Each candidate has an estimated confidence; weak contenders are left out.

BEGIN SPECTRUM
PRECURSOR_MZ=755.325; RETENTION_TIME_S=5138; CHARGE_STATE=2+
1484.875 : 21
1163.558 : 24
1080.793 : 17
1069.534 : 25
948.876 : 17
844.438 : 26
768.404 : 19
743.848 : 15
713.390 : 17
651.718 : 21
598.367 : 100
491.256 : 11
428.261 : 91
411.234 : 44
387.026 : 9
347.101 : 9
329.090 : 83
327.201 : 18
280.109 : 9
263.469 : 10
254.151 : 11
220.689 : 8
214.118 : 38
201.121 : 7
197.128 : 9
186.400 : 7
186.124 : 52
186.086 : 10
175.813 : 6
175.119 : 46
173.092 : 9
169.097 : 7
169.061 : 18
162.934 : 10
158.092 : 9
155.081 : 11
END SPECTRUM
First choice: EGC[Carbamidomethyl]FGDMDGLPGVR [strong, 90%]
Modifications: carbamidomethylation on C3 | Chemical formula: C62H96N18O22S2 | Calculated mass: 1508.6388 Da | Backbone bonds with an ion: 6 of 13 | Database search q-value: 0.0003 | Stretches of unproven order: E1-C3, F4-D6, G9-L10, P11-V13
Peak annotations: 175.119 = y1 +R; 428.261 = y4 +PGV; 598.367 = y6 +GL; 713.390 = y7 +D; 844.438 = y8 +M; 1163.558 = y11 +FGD; 347.101 = b3 +EGC[Carbamidomethyl]; 158.092 = y1-17; 411.234 = y4-17; 169.061 = b2-18; 329.090 = b3-18; 155.081 = int(PG); 254.151 = int(PGV)

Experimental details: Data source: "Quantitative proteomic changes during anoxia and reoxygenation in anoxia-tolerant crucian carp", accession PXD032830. Cleaved with trypsin. Acquired on Q Exactive.